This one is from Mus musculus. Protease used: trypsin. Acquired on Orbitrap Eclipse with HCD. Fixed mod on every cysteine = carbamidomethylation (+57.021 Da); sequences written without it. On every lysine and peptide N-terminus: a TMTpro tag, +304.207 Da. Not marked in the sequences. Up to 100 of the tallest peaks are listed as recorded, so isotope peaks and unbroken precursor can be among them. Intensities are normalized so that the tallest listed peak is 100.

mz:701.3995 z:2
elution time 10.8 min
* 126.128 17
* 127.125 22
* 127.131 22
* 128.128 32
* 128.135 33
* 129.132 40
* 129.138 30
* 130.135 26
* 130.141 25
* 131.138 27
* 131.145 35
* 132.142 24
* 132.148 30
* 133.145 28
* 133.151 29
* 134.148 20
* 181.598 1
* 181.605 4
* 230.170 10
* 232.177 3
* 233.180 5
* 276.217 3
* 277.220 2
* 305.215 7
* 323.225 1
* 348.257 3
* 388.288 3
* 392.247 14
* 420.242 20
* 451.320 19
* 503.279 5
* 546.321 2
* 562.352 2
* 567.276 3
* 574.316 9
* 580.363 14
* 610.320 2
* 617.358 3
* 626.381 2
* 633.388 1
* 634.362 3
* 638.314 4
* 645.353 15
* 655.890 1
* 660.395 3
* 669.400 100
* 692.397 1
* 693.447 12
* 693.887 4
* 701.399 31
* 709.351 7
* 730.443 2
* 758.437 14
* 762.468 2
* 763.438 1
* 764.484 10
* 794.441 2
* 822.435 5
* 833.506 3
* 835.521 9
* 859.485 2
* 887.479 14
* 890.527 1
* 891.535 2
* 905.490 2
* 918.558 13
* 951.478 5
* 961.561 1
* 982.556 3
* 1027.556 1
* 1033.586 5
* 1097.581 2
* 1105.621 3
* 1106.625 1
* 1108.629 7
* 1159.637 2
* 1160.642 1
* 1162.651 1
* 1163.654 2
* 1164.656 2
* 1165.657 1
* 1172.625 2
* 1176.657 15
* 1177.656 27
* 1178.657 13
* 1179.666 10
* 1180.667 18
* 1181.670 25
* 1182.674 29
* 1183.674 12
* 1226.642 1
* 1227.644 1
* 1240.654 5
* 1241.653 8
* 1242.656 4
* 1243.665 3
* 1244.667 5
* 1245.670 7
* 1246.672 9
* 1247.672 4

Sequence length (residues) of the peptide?
7 residues long.

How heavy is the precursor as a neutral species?
Taking the proton mass 1.00728 off the m/z and then multiplying by 2 gives 1400.784 Da.

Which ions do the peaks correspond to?
- 451.320: y1 +K
- 580.363: y2 +E
- 693.447: y3 +L
- 764.484: y4 +A
- 835.521: y5 +A
- 982.556: y6 +M[Oxidation]
- 420.242: b1 +D
- 567.276: b2 +M[Oxidation]
- 638.314: b3 +A
- 709.351: b4 +A
- 822.435: b5 +L
- 951.478: b6 +E
- 562.352: y2-H2O
- 918.558: y6-CH4SO
- 503.279: b2-CH4SO
- 574.316: b3-CH4SO
- 645.353: b4-CH4SO
- 758.437: b5-CH4SO
- 887.479: b6-CH4SO
- 392.247: a1
- 610.320: a3
- 794.441: a5
- 669.400: precursor-CH4SO²⁺
- 692.397: precursor-H2O²⁺
- 701.399: precursor²⁺
- 305.215: cleaved tag
- 126.128: tag reporter
- 127.125: tag reporter
- 127.131: tag reporter
- 128.128: tag reporter
- 128.135: tag reporter
- 129.132: tag reporter
- 129.138: tag reporter
- 130.135: tag reporter
- 130.141: tag reporter
- 131.138: tag reporter
- 131.145: tag reporter
- 132.142: tag reporter
- 132.148: tag reporter
- 133.145: tag reporter
- 133.151: tag reporter
- 134.148: tag reporter

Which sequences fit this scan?
DM[Oxidation]AALEK (0.99)